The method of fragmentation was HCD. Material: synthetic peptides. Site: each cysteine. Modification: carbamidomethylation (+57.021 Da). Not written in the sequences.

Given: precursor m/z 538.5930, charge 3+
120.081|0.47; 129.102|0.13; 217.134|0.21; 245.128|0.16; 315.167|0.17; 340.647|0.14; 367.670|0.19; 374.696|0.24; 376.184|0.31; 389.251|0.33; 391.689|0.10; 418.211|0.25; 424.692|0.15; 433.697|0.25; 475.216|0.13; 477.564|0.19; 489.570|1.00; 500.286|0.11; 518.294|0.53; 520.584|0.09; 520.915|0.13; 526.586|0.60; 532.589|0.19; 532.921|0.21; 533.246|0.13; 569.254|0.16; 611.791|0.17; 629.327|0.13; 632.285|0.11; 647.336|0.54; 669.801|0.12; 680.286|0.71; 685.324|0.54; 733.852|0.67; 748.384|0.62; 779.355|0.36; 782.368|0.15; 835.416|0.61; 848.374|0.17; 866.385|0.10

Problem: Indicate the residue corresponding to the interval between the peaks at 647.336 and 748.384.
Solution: For a gap of 101.048, the match is threonine (T), with residue mass 101.048.

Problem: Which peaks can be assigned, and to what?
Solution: 120.081: imm(F) | 129.102: y1-H2O+ | 217.134: a2+ | 245.128: b2+ | 315.167: y6-H2O++ | 374.696: y7++ | 389.251: y4+ | 418.211: y8++ | 489.570: y13+++ | 500.286: y5-H2O+ | 518.294: y5+ | 532.589: p-H2O+++ | 532.921: p-NH3+++ | 611.791: y11++ | 629.327: y6-H2O+ | 632.285: int. PFCQV | 647.336: y6+ | 680.286: b5+ | 685.324: y12++ | 733.852: y13++ | 748.384: y7+ | 779.355: b6+ | 835.416: y8+ | 848.374: b7-H2O+ | 866.385: b7+

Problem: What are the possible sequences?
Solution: FPFCQVSTEEGKGK 99%